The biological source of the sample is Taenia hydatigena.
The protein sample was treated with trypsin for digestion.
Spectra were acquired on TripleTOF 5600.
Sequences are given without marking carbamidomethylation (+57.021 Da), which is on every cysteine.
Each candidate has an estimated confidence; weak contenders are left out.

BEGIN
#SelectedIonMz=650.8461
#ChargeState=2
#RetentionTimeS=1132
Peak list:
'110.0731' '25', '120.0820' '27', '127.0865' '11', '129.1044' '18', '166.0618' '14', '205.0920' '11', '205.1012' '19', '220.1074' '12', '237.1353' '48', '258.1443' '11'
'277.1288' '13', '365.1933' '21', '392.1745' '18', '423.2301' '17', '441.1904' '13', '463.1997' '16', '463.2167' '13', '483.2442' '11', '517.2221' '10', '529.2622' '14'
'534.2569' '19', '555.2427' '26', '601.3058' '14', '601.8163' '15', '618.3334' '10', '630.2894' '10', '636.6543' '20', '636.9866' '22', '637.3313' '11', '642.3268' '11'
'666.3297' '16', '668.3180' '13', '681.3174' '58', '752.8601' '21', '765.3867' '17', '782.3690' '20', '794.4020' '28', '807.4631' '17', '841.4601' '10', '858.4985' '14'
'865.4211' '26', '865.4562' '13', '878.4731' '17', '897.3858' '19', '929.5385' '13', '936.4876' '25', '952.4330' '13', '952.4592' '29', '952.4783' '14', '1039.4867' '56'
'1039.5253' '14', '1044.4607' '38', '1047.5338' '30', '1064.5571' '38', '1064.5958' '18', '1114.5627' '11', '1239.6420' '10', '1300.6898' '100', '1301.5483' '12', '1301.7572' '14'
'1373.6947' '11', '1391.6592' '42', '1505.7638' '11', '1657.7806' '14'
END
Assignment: VHQESLAIFEK, 0.99
Molecular formula: C59H93N15O18
Monoisotopic mass: 1299.6823 Da
Backbone bonds with an ion: 6 of 10
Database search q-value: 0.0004
Neutral mass: 1299.678 Da
Annotated peaks: 423.2301 y3; 807.4631 y7; 936.4876 y8; 1064.5571 y9; 601.3058 y10^2+; 237.1353 b2; 365.1933 b3; 765.3867 b7; 878.4731 b8; 258.1443 y2-18; 1047.5338 y9-17; 642.3268 precursor-17^2+; 1300.6898 precursor; 110.0731 imm H; 120.0820 imm F